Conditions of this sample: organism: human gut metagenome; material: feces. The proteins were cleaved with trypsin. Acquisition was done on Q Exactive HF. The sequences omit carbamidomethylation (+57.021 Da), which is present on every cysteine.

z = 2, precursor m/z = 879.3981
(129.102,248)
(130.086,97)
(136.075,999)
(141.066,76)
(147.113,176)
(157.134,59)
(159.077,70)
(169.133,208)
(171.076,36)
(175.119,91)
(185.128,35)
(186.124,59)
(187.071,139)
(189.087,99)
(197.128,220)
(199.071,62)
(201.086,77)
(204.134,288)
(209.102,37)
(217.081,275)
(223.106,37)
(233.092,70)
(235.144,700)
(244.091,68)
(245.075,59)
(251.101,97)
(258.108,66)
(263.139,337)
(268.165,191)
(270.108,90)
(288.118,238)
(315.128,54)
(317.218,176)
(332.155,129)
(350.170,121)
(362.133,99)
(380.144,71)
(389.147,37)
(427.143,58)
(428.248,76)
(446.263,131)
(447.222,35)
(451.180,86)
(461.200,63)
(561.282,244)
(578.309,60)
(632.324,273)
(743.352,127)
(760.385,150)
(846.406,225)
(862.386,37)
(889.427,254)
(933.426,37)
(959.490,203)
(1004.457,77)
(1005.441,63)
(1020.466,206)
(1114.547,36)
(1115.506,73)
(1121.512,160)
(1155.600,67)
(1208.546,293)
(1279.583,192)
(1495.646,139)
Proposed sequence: VYSEASTMEQADELGK
Estimated probability: 99%
Next best: nothing close
Chemical formula: C73H116N18O30S
Precursor error: -0.5 ppm
Intensity explained: 79%
Backbone bonds with an ion: 14 of 15
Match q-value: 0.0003
Fragment assignments: y1 = 147.113; y2 = 204.134; y3 = 317.218; y4 = 446.263; y5 = 561.282; y6 = 632.324; y7 = 760.385; y8 = 889.427; y9 = 1020.466; y10 = 1121.512; y11 = 1208.546; y12 = 1279.583; y14 = 1495.646; b2 = 263.139; b3 = 350.170; y1-H2O = 129.102; y1-NH3 = 130.086; y2-H2O = 186.124; y4-H2O = 428.248; y7-NH3 = 743.352; b4-H2O = 461.200; a2 = 235.144; internal AS-H2O = 141.066; internal AS = 159.077; internal ST-H2O = 171.076; internal AD = 187.071; internal ST = 189.087; internal SE-H2O = 199.071; internal EA = 201.086; internal SE = 217.081; internal YS-CO = 223.106; internal YS-H2O = 233.092; internal DE = 245.075; internal YS = 251.101; internal EQ = 258.108; internal SEA-H2O = 270.108; internal SEA = 288.118; internal QAD = 315.128; internal YSE-H2O = 362.133; internal YSE = 380.144; internal MEQ = 389.147; internal YSEA = 451.180; imm Y = 136.075